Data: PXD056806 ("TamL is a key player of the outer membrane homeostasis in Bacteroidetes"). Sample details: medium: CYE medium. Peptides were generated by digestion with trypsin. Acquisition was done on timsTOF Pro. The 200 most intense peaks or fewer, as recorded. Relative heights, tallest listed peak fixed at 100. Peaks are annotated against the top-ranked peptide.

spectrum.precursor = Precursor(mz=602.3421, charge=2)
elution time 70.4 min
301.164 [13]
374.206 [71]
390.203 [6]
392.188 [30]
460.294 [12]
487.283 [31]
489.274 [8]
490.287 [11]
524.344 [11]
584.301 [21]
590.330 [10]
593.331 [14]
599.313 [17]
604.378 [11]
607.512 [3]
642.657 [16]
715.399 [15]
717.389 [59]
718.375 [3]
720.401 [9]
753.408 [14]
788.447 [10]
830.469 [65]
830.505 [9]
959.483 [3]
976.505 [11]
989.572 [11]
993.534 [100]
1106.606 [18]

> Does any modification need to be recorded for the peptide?
Modifications to report: none.

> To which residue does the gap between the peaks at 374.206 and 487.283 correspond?
A residue mass of 113.084, that of leucine or isoleucine (L/I), matches the observed gap of 113.077.

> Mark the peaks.
y3-H2O+ = 301.164; b3+ = 374.206; y4+ = 390.203; b4+ = 487.283; y5+ = 489.274; b5-H2O+ = 584.301; p-H2O++ = 593.331; b6+ = 715.399; y7+ = 717.389; y8+ = 830.469; y9-NH3+ = 976.505; y9+ = 993.534; y10+ = 1106.606

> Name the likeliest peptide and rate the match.
PLYLDLVASGR
How sure: fairly confident
Other contenders: PLYIDLVASGR - doubtful
The I/L forms fit the peaks equally well.

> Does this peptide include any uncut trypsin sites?
No site was missed.